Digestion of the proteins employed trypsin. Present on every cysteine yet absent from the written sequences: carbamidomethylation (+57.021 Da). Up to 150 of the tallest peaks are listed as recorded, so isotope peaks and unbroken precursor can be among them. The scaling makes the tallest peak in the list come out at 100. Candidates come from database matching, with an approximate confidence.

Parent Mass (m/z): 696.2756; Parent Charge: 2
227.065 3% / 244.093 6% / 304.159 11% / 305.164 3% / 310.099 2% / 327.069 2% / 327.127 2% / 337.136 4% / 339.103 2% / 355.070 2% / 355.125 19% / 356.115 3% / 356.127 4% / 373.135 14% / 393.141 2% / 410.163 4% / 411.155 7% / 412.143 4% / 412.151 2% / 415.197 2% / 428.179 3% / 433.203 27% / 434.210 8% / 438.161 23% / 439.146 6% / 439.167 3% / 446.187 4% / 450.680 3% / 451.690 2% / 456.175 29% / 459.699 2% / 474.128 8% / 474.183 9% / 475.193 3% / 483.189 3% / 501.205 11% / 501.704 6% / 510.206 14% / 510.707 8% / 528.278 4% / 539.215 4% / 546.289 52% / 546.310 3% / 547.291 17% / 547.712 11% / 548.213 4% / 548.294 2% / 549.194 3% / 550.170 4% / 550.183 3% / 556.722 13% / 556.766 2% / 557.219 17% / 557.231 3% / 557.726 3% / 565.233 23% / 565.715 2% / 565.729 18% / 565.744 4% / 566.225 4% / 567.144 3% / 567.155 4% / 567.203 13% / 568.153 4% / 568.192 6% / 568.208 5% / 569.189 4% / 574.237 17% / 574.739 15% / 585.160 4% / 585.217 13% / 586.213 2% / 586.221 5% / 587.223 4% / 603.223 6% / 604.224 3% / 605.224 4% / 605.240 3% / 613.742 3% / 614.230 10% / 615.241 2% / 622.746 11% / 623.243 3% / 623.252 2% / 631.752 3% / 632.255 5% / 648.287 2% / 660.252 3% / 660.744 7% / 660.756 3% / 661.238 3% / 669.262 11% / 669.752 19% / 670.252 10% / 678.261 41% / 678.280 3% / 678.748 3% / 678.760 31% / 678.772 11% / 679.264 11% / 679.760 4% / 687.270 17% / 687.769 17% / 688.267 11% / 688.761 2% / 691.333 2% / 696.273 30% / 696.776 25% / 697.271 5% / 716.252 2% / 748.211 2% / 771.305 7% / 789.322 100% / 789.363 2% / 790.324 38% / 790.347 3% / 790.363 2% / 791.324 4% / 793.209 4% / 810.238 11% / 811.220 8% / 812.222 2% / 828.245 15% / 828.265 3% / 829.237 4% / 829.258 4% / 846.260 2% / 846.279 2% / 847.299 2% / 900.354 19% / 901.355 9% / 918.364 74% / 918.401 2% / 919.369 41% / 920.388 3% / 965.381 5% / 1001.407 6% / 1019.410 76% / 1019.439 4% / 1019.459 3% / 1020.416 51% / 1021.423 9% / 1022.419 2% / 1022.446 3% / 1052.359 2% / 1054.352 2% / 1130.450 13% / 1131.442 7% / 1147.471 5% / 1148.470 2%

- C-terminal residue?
  It is arginine (R).

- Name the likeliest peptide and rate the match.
  EDQTEY(+79.97)LEER
Probability: 0.99

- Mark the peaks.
  - y2, 304.159
- y3, 433.203
- y4, 546.289
- y5, 789.322
- y6, 918.364
- y7, 1019.410
- y7^2+, 510.206
- y8, 1147.471
- y8^2+, 574.237
- y9^2+, 631.752
- b3, 373.135
- b4, 474.183
- b5, 603.223
- b6, 846.260
- y3-18, 415.197
- y4-18, 528.278
- y5-18, 771.305
- y6-18, 900.354
- y6-18^2+, 450.680
- y7-18, 1001.407
- y7-18^2+, 501.205
- y8-17, 1130.450
- y8-18^2+, 565.233
- y8-17^2+, 565.715
- y9-18^2+, 622.746
- b2-18, 227.065
- b3-18, 355.125
- b3-17, 356.115
- b4-18, 456.175
- b5-18, 585.217
- b6-18, 828.245
- b6-17, 829.237
- a4, 446.187
- precursor-18^2+, 687.270
- precursor-17^2+, 687.769
- precursor^2+, 696.273
- int DQ, 244.093
- int TEY(+79.97), 474.128
- y2 isotope, 305.164
- b3-18 isotope, 356.127
- y3 isotope, 434.210
- y7-18^2+ isotope, 501.704
- y7^2+ isotope, 510.707
- y4 isotope, 547.291
- y4 2nd isotope, 548.294
- y8^2+ isotope, 574.739
- b5-18 isotope, 586.221
- b5 isotope, 604.224
- y9-18^2+ isotope, 623.243
- y9-18^2+ isotope, 623.252
- y9^2+ isotope, 632.255
- precursor-17^2+ isotope, 688.267
- precursor^2+ isotope, 696.776
- y5 isotope, 790.324
- y5 2nd isotope, 791.324
- y6-18 isotope, 901.355
- y6 isotope, 919.369
- y7 isotope, 1020.416
- y7 2nd isotope, 1021.423
- y7 3rd isotope, 1022.419
- y8 isotope, 1148.470

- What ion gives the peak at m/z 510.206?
  m/z 510.206 corresponds to y7^2+, i.e. the last 7 residues (TEYLEER), charge 2+.

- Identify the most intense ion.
  m/z 789.322, ion y5, the last 5 residues (YLEER), charge 1+.